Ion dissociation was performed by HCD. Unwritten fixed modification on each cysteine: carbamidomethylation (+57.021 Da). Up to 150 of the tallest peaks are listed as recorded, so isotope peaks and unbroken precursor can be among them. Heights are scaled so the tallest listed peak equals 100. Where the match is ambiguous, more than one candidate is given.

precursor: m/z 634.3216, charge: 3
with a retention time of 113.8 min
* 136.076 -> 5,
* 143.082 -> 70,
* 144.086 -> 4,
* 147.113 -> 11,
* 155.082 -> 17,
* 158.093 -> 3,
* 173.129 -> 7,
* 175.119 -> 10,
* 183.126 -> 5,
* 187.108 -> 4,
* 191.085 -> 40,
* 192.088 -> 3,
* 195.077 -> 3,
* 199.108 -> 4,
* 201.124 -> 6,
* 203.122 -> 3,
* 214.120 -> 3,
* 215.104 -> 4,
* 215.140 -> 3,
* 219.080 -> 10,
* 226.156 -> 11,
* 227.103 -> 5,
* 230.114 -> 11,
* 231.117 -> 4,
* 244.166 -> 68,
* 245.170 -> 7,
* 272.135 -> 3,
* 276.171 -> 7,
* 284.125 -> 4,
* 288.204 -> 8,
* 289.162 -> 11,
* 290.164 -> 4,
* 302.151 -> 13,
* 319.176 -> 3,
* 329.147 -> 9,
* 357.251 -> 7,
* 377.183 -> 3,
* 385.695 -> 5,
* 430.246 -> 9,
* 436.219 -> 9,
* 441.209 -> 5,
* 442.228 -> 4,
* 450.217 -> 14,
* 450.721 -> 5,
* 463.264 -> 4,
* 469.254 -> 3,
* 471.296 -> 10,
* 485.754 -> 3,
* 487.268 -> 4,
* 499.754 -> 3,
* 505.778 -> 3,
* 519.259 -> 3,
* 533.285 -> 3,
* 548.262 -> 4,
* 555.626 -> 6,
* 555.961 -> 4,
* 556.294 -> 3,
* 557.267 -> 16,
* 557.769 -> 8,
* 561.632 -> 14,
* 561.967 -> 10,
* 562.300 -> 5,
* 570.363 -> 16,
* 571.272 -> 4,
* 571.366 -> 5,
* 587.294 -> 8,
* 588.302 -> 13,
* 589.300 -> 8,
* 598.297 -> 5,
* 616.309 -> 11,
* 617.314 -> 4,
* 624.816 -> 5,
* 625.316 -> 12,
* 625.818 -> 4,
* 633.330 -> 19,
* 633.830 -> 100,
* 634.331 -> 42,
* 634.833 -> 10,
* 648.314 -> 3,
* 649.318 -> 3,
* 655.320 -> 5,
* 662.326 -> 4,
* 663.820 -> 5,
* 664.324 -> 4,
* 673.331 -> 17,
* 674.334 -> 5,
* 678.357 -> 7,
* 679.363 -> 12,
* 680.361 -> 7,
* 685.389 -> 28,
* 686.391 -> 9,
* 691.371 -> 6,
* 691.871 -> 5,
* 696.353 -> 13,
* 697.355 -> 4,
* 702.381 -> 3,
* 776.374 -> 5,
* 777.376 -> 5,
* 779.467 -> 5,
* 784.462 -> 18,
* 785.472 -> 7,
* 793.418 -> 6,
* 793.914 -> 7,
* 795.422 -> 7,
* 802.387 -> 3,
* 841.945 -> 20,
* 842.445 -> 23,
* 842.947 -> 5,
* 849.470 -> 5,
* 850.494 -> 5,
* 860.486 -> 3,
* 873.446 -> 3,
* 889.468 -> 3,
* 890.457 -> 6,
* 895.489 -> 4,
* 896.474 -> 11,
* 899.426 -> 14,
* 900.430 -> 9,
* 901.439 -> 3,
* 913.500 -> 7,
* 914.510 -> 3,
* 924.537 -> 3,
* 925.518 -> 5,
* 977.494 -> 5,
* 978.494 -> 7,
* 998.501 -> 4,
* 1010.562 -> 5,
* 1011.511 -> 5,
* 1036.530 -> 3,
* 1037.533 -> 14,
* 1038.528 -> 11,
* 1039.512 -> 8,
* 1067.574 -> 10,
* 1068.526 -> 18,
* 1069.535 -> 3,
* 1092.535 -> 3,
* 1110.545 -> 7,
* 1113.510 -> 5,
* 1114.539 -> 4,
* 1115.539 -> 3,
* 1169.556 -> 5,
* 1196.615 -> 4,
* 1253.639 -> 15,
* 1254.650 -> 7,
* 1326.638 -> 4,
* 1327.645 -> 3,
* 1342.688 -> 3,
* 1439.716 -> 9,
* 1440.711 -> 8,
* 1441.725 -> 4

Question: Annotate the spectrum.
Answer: 147.113 [y(1)] | 244.166 [y(2)] | 357.251 [y(3)] | 471.296 [y(4)] | 570.363 [y(5)] | 685.389 [y(6)] | 784.462 [y(7)] | 913.500 [y(8)] | 1010.562 [y(9)] | 505.778 [y(9)²⁺] | 1067.574 [y(10)] | 1196.615 [y(11)] | 1253.639 [y(12)] | 691.371 [y(13)²⁺] | 793.418 [y(15)²⁺] | 841.945 [y(16)²⁺] | 561.632 [y(16)³⁺] | 219.080 [b(2)] | 648.314 [b(6)] | 226.156 [y(2)-H2O] | 895.489 [y(8)-H2O] | 896.474 [y(8)-NH3] | 191.085 [a(2)] | 284.125 [internal-EGP] | 302.151 [internal-PGF] | 329.147 [internal-DVN] | 430.246 [internal-PGFK] | 442.228 [internal-DVNL] | 487.268 [internal-PGFKG] | 616.309 [internal-PGFKGE] | 192.088 [a(2) iso1] | 245.170 [y(2) iso1] | 561.967 [y(16)³⁺ iso1] | 562.300 [y(16)³⁺ iso2] | 571.366 [y(5) iso1] | 617.314 [internal-PGFKGE iso1] | 686.391 [y(6) iso1] | 691.871 [y(13)²⁺ iso1] | 785.472 [y(7) iso1] | 793.914 [y(15)²⁺ iso1] | 842.445 [y(16)²⁺ iso1] | 842.947 [y(16)²⁺ iso2] | 914.510 [y(8) iso1] | 1254.650 [y(12) iso1]

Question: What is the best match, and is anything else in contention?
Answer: SMPGFKGEGPEVDVNLPK, 0.99